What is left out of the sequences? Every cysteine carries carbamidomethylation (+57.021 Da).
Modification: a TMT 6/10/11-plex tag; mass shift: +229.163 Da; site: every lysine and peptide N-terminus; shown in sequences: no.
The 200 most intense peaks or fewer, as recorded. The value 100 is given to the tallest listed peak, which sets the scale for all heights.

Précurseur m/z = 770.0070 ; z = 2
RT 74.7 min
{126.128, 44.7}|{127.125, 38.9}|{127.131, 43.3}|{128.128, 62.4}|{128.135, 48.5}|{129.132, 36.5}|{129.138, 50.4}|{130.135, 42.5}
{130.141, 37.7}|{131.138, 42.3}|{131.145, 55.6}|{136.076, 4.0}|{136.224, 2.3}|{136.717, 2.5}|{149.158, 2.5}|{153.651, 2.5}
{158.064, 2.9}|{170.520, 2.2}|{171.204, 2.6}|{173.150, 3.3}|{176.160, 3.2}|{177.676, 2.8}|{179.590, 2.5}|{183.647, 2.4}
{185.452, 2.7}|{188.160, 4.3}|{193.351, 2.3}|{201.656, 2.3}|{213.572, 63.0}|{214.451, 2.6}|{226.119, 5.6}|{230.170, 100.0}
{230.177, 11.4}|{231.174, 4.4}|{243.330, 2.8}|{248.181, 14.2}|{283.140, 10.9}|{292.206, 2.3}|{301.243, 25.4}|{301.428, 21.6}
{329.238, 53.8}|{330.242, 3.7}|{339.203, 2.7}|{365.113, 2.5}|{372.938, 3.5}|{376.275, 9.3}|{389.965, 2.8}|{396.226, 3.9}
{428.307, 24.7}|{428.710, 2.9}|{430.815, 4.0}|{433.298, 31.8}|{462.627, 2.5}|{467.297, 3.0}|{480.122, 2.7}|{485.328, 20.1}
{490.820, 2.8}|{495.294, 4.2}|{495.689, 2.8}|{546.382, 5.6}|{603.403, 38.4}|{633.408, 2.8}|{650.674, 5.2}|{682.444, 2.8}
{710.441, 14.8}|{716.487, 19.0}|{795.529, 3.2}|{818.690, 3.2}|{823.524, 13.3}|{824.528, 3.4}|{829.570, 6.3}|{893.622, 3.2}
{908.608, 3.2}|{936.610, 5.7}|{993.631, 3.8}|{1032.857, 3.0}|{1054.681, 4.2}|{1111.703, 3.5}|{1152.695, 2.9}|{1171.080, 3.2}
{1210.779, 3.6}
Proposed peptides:
  VVGPQLIGIGK (99%)
Monoisotopic mass: 1537.9961 Da | Explained intensity: 81% | Backbone bonds with an ion: 9 of 10 | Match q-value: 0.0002 | Protein match: Intraflagellar transport protein 172 homolog (Ift172, Q6VH22) | Observed mass: 1537.999 Da | Stretches of unproven order: P4-Q5
Peak labels: 126.13: reporter ion, 127.13: reporter ion, 127.13: reporter ion, 128.13: reporter ion, 128.14: reporter ion, 129.13: reporter ion, 129.14: reporter ion, 130.14: reporter ion, 130.14: reporter ion, 131.14: reporter ion, 131.15: reporter ion, 226.12: PQ internal, 230.17: whole tag, 231.17: whole tag iso1, 283.14: GPQ internal, 301.24: a1, 329.24: b1, 330.24: b1 iso1, 339.20: PQL internal, 376.28: y1, 396.23: GPQL internal, 428.31: b2, 433.30: y2, 485.33: b3, 546.38: y3, 603.40: y4, 682.44: a5, 710.44: b5, 716.49: y5, 795.53: a6, 823.52: b6, 824.53: b6 iso1, 829.57: y6, 908.61: a7, 936.61: b7, 993.63: b8, 1054.68: y8, 1111.70: y9, 1210.78: y10

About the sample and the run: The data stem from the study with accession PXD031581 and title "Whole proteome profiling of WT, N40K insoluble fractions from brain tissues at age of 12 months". Species of origin: Mus musculus. Sample details: run type: fraction series; material: hippocampus; time: 12 months of age; extract: RIPA-insoluble fraction (8 M urea, 2% SDS); tmt mix: wild type and N40K transgenic; fraction: 36. Proteins were proteolysed with trypsin. Acquisition details: instrument Q Exactive HF, fragmentation HCD.